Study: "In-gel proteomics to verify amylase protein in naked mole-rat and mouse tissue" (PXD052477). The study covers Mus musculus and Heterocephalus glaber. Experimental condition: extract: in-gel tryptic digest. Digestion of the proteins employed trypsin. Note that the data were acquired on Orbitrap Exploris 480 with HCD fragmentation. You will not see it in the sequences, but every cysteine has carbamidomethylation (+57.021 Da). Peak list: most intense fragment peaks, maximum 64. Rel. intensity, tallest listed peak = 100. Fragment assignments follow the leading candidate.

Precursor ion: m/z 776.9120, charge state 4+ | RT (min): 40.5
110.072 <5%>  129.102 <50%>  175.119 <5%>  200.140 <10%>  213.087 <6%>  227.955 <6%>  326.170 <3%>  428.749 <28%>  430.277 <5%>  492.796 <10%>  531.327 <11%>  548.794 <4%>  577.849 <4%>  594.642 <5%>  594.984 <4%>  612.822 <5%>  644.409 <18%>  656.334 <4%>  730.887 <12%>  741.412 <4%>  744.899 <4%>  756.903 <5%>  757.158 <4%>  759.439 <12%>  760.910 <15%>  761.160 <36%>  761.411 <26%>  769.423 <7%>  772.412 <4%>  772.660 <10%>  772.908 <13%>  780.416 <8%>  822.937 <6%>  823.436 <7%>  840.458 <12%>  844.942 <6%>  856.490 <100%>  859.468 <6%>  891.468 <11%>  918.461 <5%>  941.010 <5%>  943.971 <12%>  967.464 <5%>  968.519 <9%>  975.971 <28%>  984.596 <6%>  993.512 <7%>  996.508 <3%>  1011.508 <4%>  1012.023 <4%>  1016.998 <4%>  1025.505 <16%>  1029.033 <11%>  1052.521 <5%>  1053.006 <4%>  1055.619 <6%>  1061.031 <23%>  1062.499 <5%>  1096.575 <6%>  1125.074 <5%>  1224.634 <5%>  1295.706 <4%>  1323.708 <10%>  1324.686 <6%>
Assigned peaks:
- 110.07: imm. H
- 175.12: y1
- 200.14: internal-AK
- 213.09: internal-PD
- 326.17: internal-PDL
- 428.75: y8 2+
- 430.28: y4
- 492.80: y9 2+
- 531.33: y5
- 548.79: b9 2+
- 577.85: y11 2+
- 594.64: y16 3+
- 612.82: b10 2+
- 644.41: y6
- 656.33: b5
- 730.89: b12 2+
- 759.44: y7
- 760.91: precursor-CH4SO 4+
- 761.16: precursor-CH4SO 4+ isotope
- 761.41: precursor-CH4SO 4+ 2nd isotope
- 769.42: b6
- 772.41: precursor-H2O 4+
- 772.66: precursor-NH3 4+
- 772.91: precursor-NH3 4+ isotope
- 780.42: b13 2+
- 822.94: y15 2+
- 823.44: b7-NH3
- 840.46: b7
- 844.94: b14 2+
- 856.49: y8
- 859.47: y16-CH4SO 2+
- 891.47: y16 2+
- 918.46: b15 2+
- 941.01: y17 2+
- 967.46: b16-NH3 2+
- 968.52: b8
- 975.97: b16 2+
- 984.60: y9
- 996.51: y18-NH3 2+
- 1017.00: b17-NH3 2+
- 1025.51: b17 2+
- 1052.52: b18-NH3 2+
- 1055.62: y10
- 1061.03: b18 2+
- 1096.58: b9
- 1125.07: b19 2+
- 1224.63: b10
- 1295.71: a11
- 1323.71: b11
Call: ELREQLAQQQVHVEM[Oxidation]DVAKPDLTAALR (very strong)
Modifications: oxidation on M15; Formula: C132H222N40O44S; Theoretical neutral mass: 3103.6084 Da; Precursor error: +3.4 ppm; Cleavages seen: 20 of 26; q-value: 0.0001; Protein: Glial fibrillary acidic protein (Gfap, P03995); Position in protein: 207-233; Organism: Mus musculus; Order not shown by the fragments: E1-Q5, A24-L26